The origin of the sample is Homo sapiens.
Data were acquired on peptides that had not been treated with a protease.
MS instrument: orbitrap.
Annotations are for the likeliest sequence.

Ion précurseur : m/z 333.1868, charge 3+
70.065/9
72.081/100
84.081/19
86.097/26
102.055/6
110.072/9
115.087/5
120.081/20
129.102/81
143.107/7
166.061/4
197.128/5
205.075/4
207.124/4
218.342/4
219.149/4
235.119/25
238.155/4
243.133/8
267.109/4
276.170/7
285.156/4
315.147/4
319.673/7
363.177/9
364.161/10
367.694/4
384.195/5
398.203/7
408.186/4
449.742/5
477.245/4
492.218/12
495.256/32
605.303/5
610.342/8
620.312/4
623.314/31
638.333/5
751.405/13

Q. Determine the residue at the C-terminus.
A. Leucine or isoleucine (L/I)

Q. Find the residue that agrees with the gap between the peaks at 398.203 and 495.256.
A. The peaks are 97.053 apart, matching proline (P) with residue mass 97.053.

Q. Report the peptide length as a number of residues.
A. 9 residues in total.

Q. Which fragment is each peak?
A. 70.065 imm. P; 72.081 imm. V; 84.081 imm. K-NH3; 86.097 imm. L/I; 102.055 imm. E; 110.072 imm. H; 120.081 imm. F; 207.124 int(PH-CO); 219.149 a2; 235.119 int(PH); 243.133 y2-H2O; 267.109 int(HE); 276.170 int(FK); 363.177 int(GAPH); 364.161 int(PHE); 367.694 y7-NH3 2+; 398.203 y3; 449.742 y8 2+; 477.245 y4-H2O; 495.256 y4; 605.303 y6-H2O; 623.314 y6; 751.405 y7

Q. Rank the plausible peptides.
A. VFKGAPHEI (confidence 99%)

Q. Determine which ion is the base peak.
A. You are looking at imm. V at m/z 72.081, which corresponds to the immonium ion of valine.

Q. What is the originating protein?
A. SEC14-like protein 1 (SEC14L1, Q92503), residues 530 to 538.